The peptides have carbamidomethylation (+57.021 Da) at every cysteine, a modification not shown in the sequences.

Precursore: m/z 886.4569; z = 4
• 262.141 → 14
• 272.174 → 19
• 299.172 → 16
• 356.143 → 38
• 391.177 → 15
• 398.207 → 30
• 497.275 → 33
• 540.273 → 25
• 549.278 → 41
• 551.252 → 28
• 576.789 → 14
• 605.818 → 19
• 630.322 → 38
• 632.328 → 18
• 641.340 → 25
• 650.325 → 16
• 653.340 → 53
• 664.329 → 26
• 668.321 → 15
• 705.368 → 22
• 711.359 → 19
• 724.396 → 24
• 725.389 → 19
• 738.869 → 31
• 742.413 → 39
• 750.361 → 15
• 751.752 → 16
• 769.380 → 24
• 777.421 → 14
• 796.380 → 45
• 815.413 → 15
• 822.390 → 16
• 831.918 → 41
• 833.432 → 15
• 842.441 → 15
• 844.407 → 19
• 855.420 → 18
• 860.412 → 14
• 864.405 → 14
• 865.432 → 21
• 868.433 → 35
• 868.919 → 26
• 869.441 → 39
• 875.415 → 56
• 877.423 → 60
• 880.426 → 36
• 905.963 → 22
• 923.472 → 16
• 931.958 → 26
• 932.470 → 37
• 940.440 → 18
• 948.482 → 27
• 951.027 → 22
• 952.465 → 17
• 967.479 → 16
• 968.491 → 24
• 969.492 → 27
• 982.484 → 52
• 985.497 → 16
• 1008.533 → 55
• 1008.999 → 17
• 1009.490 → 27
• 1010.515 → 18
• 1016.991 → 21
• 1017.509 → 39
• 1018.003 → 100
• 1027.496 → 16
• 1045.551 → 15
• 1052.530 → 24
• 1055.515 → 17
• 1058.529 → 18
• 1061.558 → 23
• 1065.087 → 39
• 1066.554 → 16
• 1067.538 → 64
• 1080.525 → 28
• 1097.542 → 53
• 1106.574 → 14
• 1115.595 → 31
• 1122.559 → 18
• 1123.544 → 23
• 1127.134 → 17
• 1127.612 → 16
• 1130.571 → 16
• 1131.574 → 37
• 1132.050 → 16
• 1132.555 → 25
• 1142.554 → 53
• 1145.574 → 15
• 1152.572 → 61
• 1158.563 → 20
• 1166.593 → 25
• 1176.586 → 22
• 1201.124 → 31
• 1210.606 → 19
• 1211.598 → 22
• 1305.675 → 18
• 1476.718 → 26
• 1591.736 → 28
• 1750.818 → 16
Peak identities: 551.25 -> y5, 664.33 -> y6 +I, 777.42 -> y7 +I, 948.48 -> y9 +GN, 1061.56 -> y10 +I, 1176.59 -> y11 +D, 1476.72 -> y14 +GDK, 738.87 -> y14++, 1591.74 -> y15 +N[Deamidated], 796.38 -> y15++, 831.92 -> y16++ +A, 875.42 -> y17++ +S, 931.96 -> y18++ +I, 982.48 -> y19++ +T, 1018.00 -> y20++ +A, 1067.54 -> y21++ +V, 1131.57 -> y22++ +Q, 742.41 -> b7, 968.49 -> b9 +PE, 1097.54 -> b10 +E, 549.28 -> b10++, 605.82 -> b11++ +I, 641.34 -> b12++ +A, 705.37 -> b13++ +Q, 1158.56 -> y11-H2O, 1009.00 -> y20-H2O++, 1009.49 -> y20-NH3++, 1058.53 -> y21-H2O++, 1122.56 -> y22-H2O++, 724.40 -> b7-H2O, 725.39 -> b7-NH3, 1080.53 -> b10-NH3, 540.27 -> b10-H2O++, 632.33 -> b12-H2O++, 932.47 -> b18-NH3++, 299.17 -> int(AQV), 356.14 -> int(PEE), 668.32 -> int(PEEIAQ), 969.49 -> b9 iso1
Sequences that fit: {"QSKPVTTPEEIAQVATISAN[Deamidated]GDKDIGNIISDAMK": "high, 98%"}
Formula: C150H252N40O56S
Theoretical neutral mass: 3541.7822 Da
Matched intensity: 46%
Bonds covered: 19 of 33
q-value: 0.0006
Protein match: 60 kDa heat shock protein, mitochondrial (Hspd1, P63038)
Location: 158-191
Organism: Mus musculus

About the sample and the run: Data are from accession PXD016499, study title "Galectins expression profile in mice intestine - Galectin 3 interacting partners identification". The sample under study is from Mus musculus. Sample conditions: strain: C57BL/6; material: jejunum enterocytes. The proteins were cleaved with trypsin. The technique used to fragment the peptides was HCD.